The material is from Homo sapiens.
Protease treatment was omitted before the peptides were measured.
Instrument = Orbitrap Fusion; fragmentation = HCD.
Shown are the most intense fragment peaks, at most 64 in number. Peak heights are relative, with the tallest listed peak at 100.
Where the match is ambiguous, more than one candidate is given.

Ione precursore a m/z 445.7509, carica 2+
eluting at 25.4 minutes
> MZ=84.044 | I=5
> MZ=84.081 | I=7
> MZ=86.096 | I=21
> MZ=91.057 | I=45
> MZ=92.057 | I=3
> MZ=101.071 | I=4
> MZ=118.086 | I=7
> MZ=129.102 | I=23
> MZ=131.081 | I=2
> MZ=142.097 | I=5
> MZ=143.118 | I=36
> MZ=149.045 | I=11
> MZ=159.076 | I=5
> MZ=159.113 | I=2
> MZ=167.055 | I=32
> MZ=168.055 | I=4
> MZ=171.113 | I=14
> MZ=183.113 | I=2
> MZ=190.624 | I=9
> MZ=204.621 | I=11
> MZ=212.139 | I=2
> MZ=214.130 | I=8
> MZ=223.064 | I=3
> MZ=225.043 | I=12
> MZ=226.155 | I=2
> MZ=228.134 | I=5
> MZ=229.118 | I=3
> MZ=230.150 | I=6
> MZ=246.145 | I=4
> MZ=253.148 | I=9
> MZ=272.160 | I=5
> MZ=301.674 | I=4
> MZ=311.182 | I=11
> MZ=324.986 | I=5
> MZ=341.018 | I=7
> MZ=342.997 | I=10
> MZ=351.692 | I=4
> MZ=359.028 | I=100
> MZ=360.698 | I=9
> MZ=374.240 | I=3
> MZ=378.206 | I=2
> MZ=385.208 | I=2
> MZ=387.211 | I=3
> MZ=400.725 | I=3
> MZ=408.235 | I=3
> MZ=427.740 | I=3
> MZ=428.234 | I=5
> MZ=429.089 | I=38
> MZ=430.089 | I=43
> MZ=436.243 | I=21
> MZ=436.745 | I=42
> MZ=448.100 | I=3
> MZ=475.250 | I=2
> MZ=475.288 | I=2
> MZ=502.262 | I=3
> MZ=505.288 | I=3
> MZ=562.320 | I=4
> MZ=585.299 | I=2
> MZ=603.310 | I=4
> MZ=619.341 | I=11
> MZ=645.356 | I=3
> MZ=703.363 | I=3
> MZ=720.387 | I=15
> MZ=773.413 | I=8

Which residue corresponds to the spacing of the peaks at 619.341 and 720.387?
It works out to 101.046, which fits threonine (T) (residue mass 101.048).

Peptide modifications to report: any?
The answer is no.

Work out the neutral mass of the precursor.
889.487 Da. Working: subtract the proton mass 1.00728 from the m/z, then multiply by 2.

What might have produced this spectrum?
GLTGSTKQV
How sure: secure
Runners-up: none found

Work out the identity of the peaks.
Imm-Q-NH3 84.044
Imm-K-NH3 84.081
Imm-L/I 86.096
Imm-Q 101.071
y1 118.086
a2 143.118
b2 171.113
y2-H2O 228.134
y2-NH3 229.118
y2 246.145
b3 272.160
y7-H2O++ 351.692
y7++ 360.698
y3 374.240
b8-H2O++ 378.206
b8++ 387.211
y8-H2O++ 408.235
precursor-H2O++ 436.745
y4 475.288
y5 562.320
y6 619.341
b7 645.356
y7-NH3 703.363
y7 720.387
b8 773.413

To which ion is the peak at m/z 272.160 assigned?
The ion b3 gives the peak at m/z 272.160; it corresponds to the first 3 residues (GLT), charge 1+.

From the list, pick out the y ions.
y1, y2, y3, y4, y5, y6 and y7.